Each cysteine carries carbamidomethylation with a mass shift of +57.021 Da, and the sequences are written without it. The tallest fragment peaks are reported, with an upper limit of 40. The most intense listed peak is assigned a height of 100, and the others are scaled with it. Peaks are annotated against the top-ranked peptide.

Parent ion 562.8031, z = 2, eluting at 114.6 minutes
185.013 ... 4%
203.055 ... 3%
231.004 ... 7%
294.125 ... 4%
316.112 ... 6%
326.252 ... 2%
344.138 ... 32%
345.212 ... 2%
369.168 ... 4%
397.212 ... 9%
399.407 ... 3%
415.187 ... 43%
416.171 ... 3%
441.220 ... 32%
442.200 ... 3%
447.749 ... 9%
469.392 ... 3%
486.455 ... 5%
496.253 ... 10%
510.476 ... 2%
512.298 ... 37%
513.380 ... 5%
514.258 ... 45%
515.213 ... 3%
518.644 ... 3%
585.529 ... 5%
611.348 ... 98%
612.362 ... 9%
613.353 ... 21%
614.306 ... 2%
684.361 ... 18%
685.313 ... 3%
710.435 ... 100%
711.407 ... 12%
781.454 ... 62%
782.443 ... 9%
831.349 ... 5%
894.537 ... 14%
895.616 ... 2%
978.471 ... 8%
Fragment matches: 344.138 b3, 415.187 b4, 496.253 b5-H2O, 512.298 y4, 514.258 b5, 611.348 y5, 684.361 b7, 710.435 y6, 781.454 y7, 894.537 y8, 978.471 b9
First choice: DDLAVVAFFK (prob. 99%)
Mods: none
Monoisotopic mass: 1123.5914 Da
Backbone bonds with an ion: 7 of 9
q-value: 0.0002
Protein match: Putative protein disulfide-isomerase C1F5.02 (SPAC1F5.02, Q10057)
Position in protein: 147-156
Taxon: Schizosaccharomyces pombe
Precursor neutral mass: 1123.592 Da
Residues whose order the peaks leave open: none

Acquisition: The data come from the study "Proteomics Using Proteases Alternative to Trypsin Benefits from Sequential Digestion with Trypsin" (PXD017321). The sample comes from Schizosaccharomyces pombe OY26. Sample conditions: strain: oy26; material: whole cell lysate; extract: in-gel digest with AspN. Protein digestion was performed with Asp-N. Acquisition details: instrument LTQ Orbitrap Elite, fragmentation CID.